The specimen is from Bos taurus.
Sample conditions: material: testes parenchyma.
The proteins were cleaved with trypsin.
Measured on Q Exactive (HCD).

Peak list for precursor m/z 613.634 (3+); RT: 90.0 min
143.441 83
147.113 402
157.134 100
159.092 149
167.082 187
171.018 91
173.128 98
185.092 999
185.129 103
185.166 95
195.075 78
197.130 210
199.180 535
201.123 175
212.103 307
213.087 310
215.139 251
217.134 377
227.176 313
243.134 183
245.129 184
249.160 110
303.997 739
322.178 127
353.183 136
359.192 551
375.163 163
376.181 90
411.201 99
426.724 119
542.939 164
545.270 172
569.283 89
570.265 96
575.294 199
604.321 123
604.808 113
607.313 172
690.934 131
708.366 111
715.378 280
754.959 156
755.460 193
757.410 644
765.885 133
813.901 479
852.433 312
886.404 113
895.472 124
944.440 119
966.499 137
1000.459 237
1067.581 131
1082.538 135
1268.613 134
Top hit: DPPNYWTIHGLWPDK [confident]
Backbone bonds with an ion: 8 of 14; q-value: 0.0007
Fragment ions: y1 = 147.113; imm. W = 159.092; a2 = 185.092; b2-H2O = 195.075; b2 = 213.087; y3 = 359.192; PNY internal = 375.163; y7^2 = 426.724; y13^3 = 542.939; y4 = 545.270; y14^3 = 575.294; y11^2 = 708.366; y6 = 715.378; y13^2 = 813.901; y7 = 852.433